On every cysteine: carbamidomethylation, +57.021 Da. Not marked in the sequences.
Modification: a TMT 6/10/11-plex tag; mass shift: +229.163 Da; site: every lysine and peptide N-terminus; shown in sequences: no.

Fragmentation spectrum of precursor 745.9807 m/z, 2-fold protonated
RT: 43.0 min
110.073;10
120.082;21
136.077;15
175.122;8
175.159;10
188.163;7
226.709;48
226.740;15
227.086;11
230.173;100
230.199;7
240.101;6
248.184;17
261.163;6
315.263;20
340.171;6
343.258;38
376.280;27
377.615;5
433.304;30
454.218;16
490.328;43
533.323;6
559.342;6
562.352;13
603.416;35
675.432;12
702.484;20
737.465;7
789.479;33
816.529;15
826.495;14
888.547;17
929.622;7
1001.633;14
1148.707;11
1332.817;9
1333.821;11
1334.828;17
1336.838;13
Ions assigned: Imm-F at 120.082; tag ion at 230.173; internal FL at 261.163; a1+ at 315.263; b1+ at 343.258; y1+ at 376.280; y2+ at 433.304; b2+ at 490.328; y3+ at 562.352; b3+ at 603.416; y4+ at 675.432; b4+ at 702.484; precursor-NH3++ at 737.465; y5+ at 789.479; b5+ at 816.529; y6+ at 888.547; b6+ at 929.622; y7+ at 1001.633; y8+ at 1148.707
Putative peptide: LFLVNLEGK 99%
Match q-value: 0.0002; Observed mass: 1489.947 Da

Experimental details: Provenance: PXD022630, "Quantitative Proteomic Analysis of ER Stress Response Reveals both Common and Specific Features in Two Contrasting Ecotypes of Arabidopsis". Source species: Arabidopsis thaliana. The sample: material: whole seedlings. Digestion: trypsin. Fragmentation by HCD; spectra measured on Q Exactive.